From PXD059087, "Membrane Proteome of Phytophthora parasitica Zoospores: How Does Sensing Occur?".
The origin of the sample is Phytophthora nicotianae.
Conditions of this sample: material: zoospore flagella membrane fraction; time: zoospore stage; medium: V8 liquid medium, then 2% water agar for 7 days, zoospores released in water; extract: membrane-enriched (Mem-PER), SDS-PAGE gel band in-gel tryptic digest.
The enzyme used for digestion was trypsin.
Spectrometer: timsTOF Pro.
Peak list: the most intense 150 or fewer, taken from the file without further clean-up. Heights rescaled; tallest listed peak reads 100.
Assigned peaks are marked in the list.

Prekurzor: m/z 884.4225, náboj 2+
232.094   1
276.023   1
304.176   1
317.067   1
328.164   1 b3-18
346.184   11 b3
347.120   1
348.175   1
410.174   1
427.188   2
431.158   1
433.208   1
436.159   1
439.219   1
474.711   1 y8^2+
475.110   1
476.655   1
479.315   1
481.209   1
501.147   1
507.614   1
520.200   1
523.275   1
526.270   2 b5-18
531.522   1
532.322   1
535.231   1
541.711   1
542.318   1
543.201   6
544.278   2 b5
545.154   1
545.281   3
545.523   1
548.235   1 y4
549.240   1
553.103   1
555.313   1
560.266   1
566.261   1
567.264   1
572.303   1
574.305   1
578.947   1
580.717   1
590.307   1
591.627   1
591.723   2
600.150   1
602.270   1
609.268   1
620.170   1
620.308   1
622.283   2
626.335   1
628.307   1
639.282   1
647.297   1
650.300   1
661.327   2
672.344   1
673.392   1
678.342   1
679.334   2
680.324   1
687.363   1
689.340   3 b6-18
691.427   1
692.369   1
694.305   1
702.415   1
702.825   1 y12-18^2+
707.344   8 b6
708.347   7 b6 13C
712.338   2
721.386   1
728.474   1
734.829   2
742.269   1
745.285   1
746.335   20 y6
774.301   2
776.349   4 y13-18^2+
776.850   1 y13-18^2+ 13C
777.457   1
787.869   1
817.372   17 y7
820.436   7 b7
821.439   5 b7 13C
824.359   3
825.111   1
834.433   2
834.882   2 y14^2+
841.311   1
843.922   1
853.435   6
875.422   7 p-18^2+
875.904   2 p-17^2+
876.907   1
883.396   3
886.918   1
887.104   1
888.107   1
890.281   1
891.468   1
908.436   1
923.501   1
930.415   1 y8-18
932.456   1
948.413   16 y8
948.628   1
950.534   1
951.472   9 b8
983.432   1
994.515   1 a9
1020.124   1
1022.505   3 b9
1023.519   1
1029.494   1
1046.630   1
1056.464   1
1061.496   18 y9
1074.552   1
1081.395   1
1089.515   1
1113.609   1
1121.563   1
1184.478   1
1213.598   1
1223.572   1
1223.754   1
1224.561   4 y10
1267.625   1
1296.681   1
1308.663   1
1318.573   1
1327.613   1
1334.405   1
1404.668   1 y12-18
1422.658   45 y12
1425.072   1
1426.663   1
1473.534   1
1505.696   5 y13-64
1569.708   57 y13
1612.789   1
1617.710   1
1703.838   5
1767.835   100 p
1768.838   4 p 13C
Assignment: VVM[+15.9949]PTYIMAPTEDER, probability 99%
Molecular formula: C76H122N18O26S2
Theoretical neutral mass: 1766.8219 Da
Error: +4.8 ppm
Cleavages seen: 9 of 14
Residues the ladder does not order: P4-T5, P10-T11, E12-R15